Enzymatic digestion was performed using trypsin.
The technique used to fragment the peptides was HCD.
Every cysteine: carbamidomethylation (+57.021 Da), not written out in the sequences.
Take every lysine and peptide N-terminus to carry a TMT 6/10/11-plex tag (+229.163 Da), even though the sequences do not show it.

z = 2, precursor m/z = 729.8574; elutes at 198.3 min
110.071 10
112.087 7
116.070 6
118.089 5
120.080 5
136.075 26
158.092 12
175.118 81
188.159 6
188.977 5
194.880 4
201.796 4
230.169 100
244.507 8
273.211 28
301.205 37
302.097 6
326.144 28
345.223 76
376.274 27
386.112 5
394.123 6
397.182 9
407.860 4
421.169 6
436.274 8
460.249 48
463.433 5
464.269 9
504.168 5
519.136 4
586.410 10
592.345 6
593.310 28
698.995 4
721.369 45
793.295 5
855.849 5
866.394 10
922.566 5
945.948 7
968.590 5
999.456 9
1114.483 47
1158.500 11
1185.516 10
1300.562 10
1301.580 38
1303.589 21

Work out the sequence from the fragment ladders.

The 2+ precursor ion, m/z 729.8574, has neutral mass 1457.700 Da.

y series read C-terminus first; origin at water plus a proton (19.018):
y1 175.118: +156.100 = R
y3 345.223: +170.105 = possibly A + V, or G + L/I
y4 460.249: +115.026 = D
y? 866.394: +406.145 = a stretch that the mass alone does not identify
y? 1158.500: +292.106 = possibly E + Y
How far from the last y ion to MH+? 300.21 = A with the terminal +229.16

b series, N-terminal residue first, counted from a proton (1.007):
b1 301.205: +300.198 = A with the terminal +229.16
b2 464.269: +163.064 = Y
b3 593.310: +129.041 = E
b4 721.369: +128.059 = Q
b6 999.456: +278.087 = possibly D + Y, or M + M(+15.99)
b7 1114.483: +115.027 = D
b8 1185.516: +71.033 = A
The last b ion falls 255.18 short of MH+ minus water, which corresponds to possibly R + V

Given the precursor mass, the b ion at 1185.516 and the y ion at 175.118 break bonds that are 99.08 apart: V

From these steps alone: AYEQ[278.087 Da]DAVR.

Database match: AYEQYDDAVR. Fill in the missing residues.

278.087: YD, 278.090 by calculation
Total: 1457.699 Da calculated, 1457.700 Da from the precursor.

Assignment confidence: almost certain
Ion assignments:
imm R-NH3 112.087
imm Y 136.075
y1-NH3 158.092
y1 175.118
intact tag 230.169
a1 273.211
b1 301.205
internal DDA 302.097
y3 345.223
internal YDD 394.123
internal YEQ 421.169
a2 436.274
y4 460.249
b2 464.269
b3 593.310
b4 721.369
y7 866.394
b6 999.456
b7 1114.483
y9 1158.500
b8 1185.516